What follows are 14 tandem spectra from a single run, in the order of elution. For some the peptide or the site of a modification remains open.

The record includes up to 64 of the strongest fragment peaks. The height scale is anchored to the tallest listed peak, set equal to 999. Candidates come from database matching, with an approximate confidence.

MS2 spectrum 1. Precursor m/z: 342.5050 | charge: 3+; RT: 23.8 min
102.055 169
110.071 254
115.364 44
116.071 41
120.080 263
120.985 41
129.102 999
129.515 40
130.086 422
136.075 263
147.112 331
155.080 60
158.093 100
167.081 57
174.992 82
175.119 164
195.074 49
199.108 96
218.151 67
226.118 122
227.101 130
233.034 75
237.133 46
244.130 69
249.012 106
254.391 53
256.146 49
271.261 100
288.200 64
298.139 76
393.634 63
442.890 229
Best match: none found
Neutral mass: 1024.493 Da

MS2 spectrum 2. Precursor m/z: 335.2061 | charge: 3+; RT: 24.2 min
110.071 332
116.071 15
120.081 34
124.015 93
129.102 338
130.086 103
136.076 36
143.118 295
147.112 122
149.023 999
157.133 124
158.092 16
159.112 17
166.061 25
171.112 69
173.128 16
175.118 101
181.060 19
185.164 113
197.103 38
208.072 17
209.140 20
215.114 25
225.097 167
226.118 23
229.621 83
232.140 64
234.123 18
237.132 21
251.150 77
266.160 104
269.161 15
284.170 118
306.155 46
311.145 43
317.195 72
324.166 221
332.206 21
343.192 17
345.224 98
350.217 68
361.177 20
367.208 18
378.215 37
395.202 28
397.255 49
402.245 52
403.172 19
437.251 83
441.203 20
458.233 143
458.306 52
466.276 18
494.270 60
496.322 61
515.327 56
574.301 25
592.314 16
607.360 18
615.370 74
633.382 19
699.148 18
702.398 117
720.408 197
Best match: LGIVSHLHK - 0.65
Neutral mass: 1002.596 Da
Peaks accounted for:
  129.10 y1-H2O
  110.07 imm. H
  143.12 a2
  324.17 internal VSH
  720.41 y6
  147.11 y1
  284.17 y2
  702.40 y6-H2O
  266.16 y2-H2O
  130.09 y1-NH3
  437.25 y8-NH3^2+
  171.11 b2
  397.26 y3
  306.16 internal VSH-H2O
  607.36 b6

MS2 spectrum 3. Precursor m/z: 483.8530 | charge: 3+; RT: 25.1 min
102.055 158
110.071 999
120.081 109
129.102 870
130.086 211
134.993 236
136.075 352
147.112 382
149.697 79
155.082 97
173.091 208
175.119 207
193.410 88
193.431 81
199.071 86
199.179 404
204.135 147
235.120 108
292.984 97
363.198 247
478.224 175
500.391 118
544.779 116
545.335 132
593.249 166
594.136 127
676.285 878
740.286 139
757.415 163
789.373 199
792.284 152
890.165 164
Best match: no confident match
Neutral mass: 1448.537 Da

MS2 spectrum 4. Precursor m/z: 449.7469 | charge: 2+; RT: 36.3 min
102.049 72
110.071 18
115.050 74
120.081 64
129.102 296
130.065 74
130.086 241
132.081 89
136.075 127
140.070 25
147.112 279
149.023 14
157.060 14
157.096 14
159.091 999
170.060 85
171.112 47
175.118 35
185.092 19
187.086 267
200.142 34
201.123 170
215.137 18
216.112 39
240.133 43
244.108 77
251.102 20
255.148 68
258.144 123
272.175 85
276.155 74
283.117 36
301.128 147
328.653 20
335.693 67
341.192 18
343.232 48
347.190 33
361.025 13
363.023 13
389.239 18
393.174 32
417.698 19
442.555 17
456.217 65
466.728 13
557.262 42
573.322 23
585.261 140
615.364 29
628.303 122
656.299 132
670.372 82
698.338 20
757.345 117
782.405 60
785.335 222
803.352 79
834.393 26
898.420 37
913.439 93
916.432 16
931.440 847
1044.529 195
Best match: DLPSPIEK - 0.65 / DLPTEPVK - 0.20
Another sequence also explains some of the peaks.
Neutral mass: 897.479 Da
Peaks accounted for under the best match:
  129.10 y1-H2O
  147.11 y1
  130.09 y1-NH3
  201.12 a2
  258.14 y2-H2O
  670.37 y6
  276.16 y2
  335.69 y6^2+
  573.32 y5
  389.24 y3

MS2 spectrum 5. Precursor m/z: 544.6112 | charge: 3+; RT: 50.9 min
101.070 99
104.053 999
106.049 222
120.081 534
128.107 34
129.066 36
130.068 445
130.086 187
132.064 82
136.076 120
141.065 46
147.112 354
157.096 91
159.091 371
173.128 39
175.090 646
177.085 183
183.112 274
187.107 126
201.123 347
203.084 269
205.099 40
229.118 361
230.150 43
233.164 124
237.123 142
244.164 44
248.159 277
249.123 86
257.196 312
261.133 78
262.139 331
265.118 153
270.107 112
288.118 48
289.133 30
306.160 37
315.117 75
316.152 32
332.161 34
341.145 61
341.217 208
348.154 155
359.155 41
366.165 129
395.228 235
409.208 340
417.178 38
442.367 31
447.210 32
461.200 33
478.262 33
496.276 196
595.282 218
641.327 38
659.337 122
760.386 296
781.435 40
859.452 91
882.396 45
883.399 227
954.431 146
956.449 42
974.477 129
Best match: unknown
Neutral mass: 1630.812 Da
Part of the spectrum fits: LDVTYTFTK, 2+, precursor 544.29. Ions: y1 147.11, b2 229.12, y2 248.16, y3 395.23, y4 496.28, y5 659.34, y6 760.39, y7 859.45, y8 974.48

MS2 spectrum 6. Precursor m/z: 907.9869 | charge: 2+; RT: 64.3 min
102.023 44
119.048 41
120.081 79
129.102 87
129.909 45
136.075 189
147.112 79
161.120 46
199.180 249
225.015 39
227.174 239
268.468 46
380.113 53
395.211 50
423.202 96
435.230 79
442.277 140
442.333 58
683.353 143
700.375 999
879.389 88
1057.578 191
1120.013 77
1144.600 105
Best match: ILVESESPFIPPAPYR - 0.90
Error: -1.2 ppm; Bonds covered: 5 of 15; Neutral mass: 1813.959 Da; Residues the ladder does not order: V3-E6, P8-I10, P11-A13, P14-R16
Peaks accounted for:
  700.38 y6
  199.18 a2
  227.17 b2
  1057.58 y9
  136.08 imm. Y
  683.35 y6-NH3
  1144.60 y10
  435.23 y3
  120.08 imm. F

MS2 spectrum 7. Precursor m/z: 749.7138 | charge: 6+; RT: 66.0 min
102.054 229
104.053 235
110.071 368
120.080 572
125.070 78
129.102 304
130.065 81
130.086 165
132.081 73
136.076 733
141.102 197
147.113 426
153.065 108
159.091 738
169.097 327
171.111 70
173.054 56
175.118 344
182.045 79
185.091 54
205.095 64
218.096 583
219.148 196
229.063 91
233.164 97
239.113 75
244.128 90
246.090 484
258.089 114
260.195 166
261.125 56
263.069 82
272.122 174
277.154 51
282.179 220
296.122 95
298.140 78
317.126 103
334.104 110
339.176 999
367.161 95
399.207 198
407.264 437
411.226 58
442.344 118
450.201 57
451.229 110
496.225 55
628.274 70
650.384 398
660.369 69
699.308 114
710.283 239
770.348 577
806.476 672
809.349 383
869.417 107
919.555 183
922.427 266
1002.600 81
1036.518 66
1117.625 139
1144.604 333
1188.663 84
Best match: not identified
Neutral mass: 4492.239 Da
Part of the spectrum fits: NMADM[Oxidation]LGVGSVFIK, 2+, precursor 749.38. Ions: y1 147.11, b2 246.09, y2 260.20, b3 317.13, y3 407.26, y6 650.38, y8 806.48, y9 919.56

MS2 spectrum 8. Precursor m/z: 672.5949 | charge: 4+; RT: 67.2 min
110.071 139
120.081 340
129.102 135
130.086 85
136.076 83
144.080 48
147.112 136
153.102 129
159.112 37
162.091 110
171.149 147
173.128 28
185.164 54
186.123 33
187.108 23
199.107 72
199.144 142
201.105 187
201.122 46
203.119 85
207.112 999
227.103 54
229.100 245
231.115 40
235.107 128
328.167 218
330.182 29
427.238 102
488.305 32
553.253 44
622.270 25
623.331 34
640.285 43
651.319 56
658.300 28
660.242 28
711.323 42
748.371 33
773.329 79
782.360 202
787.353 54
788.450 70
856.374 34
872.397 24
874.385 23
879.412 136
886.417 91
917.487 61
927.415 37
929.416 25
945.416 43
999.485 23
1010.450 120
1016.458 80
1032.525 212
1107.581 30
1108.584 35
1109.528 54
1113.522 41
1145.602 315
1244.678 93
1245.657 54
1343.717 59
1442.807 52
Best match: SFMGAHGVSAAPMVVVLDEDGKDLLK at M+1 - 0.90
Bonds covered: 14 of 25; Neutral mass: 2686.350 Da (M+1 peak); Residues the ladder does not order: S1-F2, M3-V8, D20-K22, D23-L25
Peaks accounted for:
  207.11 a2
  120.08 imm. F
  1145.60 y10
  229.10 internal PM
  328.17 internal PMV
  1032.53 y9
  201.11 internal PM-CO
  171.15 internal VV-CO
  199.14 internal VV
  110.07 imm. H
  147.11 y1
  129.10 y1-H2O
  235.11 b2
  427.24 internal PMVV
  1244.68 y11
  130.09 y1-NH3
  203.12 internal MV-CO
  1016.46 b11
  788.45 y7
  917.49 y8
  787.35 b8
  1442.81 y13
  945.42 b10
  1113.52 b12
  231.12 internal MV
  927.42 b10-H2O
  159.11 internal VS-CO
  856.37 b9-H2O
  186.12 internal GK
  488.31 y4
  330.18 internal MVV
  187.11 internal VS
  874.39 b9

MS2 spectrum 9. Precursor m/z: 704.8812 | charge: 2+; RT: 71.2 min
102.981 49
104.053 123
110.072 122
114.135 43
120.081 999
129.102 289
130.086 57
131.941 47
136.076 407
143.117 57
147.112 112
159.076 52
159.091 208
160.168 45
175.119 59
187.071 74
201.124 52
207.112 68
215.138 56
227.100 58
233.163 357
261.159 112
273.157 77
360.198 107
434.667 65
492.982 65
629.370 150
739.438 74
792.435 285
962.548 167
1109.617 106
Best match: GEIFGLYGLVGAGR - 0.95
Error: -2.3 ppm; Bonds covered: 7 of 13; Neutral mass: 1407.748 Da; Residues the ladder does not order: G1-E2, G5-L6, G8-V10, G11-G13
Peaks accounted for:
  120.08 imm. F
  136.08 imm. Y
  233.16 internal IF-CO
  792.44 y8
  962.55 y10
  629.37 y7
  261.16 internal IF
  360.20 y4
  1109.62 y11
  187.07 b2
  175.12 y1
  159.08 a2

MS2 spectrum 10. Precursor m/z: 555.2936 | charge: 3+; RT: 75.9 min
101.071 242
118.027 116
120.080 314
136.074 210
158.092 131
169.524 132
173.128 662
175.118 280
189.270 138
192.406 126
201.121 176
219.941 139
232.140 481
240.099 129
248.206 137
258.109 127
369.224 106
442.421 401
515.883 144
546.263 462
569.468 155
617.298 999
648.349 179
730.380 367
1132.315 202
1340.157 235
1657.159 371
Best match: not identified
Neutral mass: 1662.859 Da

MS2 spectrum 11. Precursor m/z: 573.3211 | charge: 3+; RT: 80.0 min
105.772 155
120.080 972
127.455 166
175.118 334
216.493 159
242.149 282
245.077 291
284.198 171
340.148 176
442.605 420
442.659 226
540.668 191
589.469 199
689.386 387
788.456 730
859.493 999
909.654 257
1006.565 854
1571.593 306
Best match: EDLAGLIFAVDSAIKR - 0.90
Error: +0.3 ppm; Bonds covered: 6 of 15; Neutral mass: 1716.941 Da; Residues the ladder does not order: E1-D2, L3-I7, D11-K15
Peaks accounted for:
  859.49 y8
  120.08 imm. F
  1006.57 y9
  788.46 y7
  689.39 y6
  175.12 y1
  245.08 b2
  242.15 internal LAG
  340.15 b3-H2O

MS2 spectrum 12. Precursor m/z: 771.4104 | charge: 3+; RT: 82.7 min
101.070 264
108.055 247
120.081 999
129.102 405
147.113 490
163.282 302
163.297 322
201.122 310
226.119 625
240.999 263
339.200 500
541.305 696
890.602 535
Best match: unknown
Neutral mass: 2311.209 Da

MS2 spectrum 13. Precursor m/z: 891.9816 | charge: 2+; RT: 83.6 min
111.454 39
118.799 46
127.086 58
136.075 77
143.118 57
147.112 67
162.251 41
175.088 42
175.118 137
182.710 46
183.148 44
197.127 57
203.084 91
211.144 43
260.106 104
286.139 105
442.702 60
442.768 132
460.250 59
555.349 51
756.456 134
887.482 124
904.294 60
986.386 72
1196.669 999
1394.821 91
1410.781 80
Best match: AMGIDVPVLAWGIGIDR - 0.80 / AMGVEVPVLAWGIGIDR - 0.10
Another sequence also explains some of the peaks.
Neutral mass: 1781.949 Da
Peaks accounted for under the best match:
  1196.67 y11
  175.12 y1
  887.48 y8
  286.14 internal GID
  260.11 b3
  203.08 b2
  1410.78 y13
  460.25 y4
  197.13 internal VP
  175.09 a2

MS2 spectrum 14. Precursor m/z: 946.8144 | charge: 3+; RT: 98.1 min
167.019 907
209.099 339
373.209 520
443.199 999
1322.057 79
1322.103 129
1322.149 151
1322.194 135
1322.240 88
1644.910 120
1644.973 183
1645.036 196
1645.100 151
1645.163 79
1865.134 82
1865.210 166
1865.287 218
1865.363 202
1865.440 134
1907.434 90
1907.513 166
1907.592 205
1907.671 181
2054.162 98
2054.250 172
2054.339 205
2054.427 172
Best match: not identified
Neutral mass: 2837.421 Da

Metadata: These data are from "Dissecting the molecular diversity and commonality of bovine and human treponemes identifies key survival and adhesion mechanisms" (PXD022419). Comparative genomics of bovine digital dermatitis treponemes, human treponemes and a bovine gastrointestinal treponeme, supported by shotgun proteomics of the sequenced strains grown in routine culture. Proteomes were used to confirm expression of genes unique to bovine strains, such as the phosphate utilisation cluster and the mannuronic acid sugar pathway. Conditions of this sample: material: cell pellet. The digestion used trypsin. Spectrometer: Q Exactive.